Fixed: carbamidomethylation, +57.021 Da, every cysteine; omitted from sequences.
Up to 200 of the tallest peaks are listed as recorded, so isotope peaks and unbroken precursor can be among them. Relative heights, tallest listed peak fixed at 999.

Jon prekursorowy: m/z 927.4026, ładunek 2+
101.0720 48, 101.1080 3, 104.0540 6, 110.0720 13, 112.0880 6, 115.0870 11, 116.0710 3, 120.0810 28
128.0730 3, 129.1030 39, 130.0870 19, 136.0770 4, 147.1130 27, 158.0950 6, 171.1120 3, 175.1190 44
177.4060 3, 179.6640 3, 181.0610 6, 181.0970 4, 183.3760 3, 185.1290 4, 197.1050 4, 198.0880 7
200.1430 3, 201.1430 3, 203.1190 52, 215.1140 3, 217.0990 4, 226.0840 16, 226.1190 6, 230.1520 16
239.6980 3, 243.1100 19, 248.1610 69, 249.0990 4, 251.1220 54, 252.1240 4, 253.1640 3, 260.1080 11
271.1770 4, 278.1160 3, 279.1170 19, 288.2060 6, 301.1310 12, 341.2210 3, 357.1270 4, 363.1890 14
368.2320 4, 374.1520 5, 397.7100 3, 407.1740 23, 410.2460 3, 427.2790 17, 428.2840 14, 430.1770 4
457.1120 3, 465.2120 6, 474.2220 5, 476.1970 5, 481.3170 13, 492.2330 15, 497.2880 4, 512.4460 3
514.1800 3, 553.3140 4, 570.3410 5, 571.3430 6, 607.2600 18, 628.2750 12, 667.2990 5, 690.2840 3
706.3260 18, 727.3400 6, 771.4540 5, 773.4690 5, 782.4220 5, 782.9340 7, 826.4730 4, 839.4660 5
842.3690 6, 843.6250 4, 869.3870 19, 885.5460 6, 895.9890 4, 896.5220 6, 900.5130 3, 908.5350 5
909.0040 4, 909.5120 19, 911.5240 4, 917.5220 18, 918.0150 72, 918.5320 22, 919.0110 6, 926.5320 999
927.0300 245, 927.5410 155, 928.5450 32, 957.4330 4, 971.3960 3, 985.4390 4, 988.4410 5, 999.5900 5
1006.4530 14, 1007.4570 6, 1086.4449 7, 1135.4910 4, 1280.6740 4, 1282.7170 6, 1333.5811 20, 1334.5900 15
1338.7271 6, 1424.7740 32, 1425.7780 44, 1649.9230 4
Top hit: FMQNPTEHYVDEDTK
Estimated confidence: 0.99
Could also be: none found
Modified residues: none
Elemental formula: C80H116N20O29S
Monoisotopic mass: 1852.7938 Da
Backbone bonds with an ion: 12 of 14
Source protein: ATP-dependent RNA helicase SUB2 (NCU09076, Q7RW10)
Species: Neurospora crassa
Order taken from the database: F1-M2, P5-T6
Peak labels: 101.07 is immonium Q, 101.11 is immonium K, 104.05 is immonium M, 110.07 is immonium H, 120.08 is immonium F, 129.10 is y1-H2O, 130.09 is y1-NH3, 136.08 is immonium Y, 147.11 is y1, 230.15 is y2-H2O, 248.16 is y2, 251.12 is a2, 252.12 is a2 M+1, 279.12 is b2, 363.19 is y3, 374.15 is internal-MQN, 407.17 is b3, 465.21 is internal-PTEH, 474.22 is y4-H2O, 492.23 is y4, 607.26 is y5, 628.28 is internal-PTEHY, 667.30 is y11++, 706.33 is y6, 727.34 is internal-PTEHYV, 869.39 is y7, 957.43 is a8, 985.44 is b8, 988.44 is y8-H2O, 1006.45 is y8, 1007.46 is y8 M+1, 1135.49 is y9, 1333.58 is y11, 1334.59 is y11 M+1

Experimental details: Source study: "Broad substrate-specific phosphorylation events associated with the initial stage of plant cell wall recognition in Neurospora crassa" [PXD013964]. Biological source: Neurospora crassa. Experimental condition: strain: FGSC 2489; genotype: wild type; medium: Vogel's salts, pre-grown on 2% sucrose; treatment: cellobiose; dose: 0.5%; time: 2 minute. The digestion used trypsin. Run on Q Exactive.